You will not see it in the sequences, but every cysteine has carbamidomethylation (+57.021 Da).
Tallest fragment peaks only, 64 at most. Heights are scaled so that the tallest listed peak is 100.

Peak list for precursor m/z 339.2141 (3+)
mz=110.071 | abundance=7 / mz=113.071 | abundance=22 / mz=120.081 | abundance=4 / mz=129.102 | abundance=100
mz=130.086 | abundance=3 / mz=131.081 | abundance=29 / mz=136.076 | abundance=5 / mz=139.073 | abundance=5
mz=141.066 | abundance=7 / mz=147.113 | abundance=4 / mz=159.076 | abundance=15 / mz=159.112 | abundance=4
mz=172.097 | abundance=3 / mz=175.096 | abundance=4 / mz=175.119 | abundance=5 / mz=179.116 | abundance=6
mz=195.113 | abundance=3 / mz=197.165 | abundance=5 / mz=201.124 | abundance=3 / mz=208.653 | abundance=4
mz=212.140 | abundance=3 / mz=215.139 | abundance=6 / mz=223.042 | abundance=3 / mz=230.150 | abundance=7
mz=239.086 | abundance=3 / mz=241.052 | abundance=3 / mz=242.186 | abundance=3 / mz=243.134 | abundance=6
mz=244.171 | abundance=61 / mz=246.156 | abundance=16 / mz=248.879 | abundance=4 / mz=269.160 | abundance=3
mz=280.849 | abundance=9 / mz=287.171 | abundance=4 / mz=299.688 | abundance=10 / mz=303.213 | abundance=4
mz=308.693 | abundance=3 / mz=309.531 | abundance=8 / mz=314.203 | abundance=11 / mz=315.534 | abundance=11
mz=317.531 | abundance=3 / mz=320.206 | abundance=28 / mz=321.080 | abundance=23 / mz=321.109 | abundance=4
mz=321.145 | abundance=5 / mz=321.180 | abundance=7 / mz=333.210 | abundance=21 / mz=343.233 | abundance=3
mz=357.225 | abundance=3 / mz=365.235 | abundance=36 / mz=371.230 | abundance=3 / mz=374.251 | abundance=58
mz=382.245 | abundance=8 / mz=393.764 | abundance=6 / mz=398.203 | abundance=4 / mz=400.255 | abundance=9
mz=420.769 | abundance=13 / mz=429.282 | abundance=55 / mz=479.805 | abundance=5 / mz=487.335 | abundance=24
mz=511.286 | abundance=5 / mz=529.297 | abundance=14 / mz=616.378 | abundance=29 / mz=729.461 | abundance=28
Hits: {"ASKLTQVLR": "tentative", "GTKREAILK": "doubtful", "TGKLNLLTR": "doubtful"}
Interpreted peaks (first sequence):
ion	m/z
a2	131.081
b2-H2O	141.066
b2	159.076
y1	175.119
b3-H2O	269.160
b3	287.171
y5-H2O^2	299.688
y5^2	308.693
y8^3	315.534
precursor-H2O^3	333.210
int. KLT	343.233
y6^2	365.235
b4-H2O	382.245
b4	400.255
y7-NH3^2	420.769
y7^2	429.282
y5	616.378
y6	729.461

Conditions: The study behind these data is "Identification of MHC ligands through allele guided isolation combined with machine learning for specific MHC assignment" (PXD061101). Species sampled: Homo sapiens. Sample details: strain: LP-1; material: cell line MHC class I immunopeptides; extract: 5% acetonitrile C18 elution. Digestion: trypsin. Spectra were recorded on Q Exactive using HCD fragmentation.